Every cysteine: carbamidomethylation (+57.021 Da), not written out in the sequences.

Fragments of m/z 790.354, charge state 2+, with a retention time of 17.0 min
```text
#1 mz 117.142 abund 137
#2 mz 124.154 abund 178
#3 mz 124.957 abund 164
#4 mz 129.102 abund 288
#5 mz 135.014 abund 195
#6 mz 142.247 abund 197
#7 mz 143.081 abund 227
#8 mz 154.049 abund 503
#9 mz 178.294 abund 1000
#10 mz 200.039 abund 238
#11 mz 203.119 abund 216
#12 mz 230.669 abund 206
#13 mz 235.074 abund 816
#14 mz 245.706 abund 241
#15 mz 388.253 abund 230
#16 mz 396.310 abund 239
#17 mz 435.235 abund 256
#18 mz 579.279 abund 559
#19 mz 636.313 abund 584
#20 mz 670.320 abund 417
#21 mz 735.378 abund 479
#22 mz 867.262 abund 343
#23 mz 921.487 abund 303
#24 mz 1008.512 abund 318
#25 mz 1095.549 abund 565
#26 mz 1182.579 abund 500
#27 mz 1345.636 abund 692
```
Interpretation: SM(ox)YSSSSVVGGSPYR
Reliability: 0.99
Next best: none in contention
PTMs: oxidation on M2
Molecular formula: C66H102N18O25S
Share of listed intensity explained: 50%
Measured neutral mass: 1578.693 Da
Order not fixed by the main ion series: S1-M2, S7-V8, G11-S12, P13-R15
Peak annotations: b2 at 235.07, y3 at 435.24, y5 at 579.28, y6 at 636.31, y7 at 735.38, y9 at 921.49, y10 at 1008.51, y11 at 1095.55, y12 at 1182.58, y13 at 1345.64

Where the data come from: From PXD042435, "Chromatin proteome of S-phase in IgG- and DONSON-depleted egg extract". Sample species: Xenopus laevis. Experimental condition: material: egg extract replicating chromatin; fraction: band 09. The protease used was trypsin. Instrument | Orbitrap Fusion Lumos.